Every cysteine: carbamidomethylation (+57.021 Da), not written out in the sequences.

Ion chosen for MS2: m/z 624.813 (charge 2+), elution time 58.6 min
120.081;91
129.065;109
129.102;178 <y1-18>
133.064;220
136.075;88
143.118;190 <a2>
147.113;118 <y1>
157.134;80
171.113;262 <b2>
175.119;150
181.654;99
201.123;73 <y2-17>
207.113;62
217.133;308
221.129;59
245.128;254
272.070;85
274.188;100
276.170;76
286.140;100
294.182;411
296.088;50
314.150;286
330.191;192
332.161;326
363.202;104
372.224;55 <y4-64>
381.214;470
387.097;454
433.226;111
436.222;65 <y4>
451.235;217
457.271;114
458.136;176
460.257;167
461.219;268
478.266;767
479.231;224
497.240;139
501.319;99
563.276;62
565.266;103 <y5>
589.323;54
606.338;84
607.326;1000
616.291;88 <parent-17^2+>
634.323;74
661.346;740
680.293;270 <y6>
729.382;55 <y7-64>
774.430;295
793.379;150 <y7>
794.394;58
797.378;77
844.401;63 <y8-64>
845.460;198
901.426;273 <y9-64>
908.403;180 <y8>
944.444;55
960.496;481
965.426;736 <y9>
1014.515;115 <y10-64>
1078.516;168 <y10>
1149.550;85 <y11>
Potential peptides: {"VAIGDIDEAM[Oxidation]AK": "very high"}
PTMs: oxidation on M10 | Molecular formula: C52H89N13O20S | Theoretical neutral mass: 1247.6068 Da | Bonds covered: 9 of 11 | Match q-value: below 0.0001 | Protein: Probable short-chain type dehydrogenase (Rv1865c, P95150) | Position in protein: 44-55 | Protein's organism: Mycobacterium tuberculosis | Observed mass: 1247.611 Da

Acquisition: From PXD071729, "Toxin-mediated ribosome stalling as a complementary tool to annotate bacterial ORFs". Sample species: Mycobacterium tuberculosis H37Rv. Protease for the digest: trypsin. Data were collected on Orbitrap Eclipse.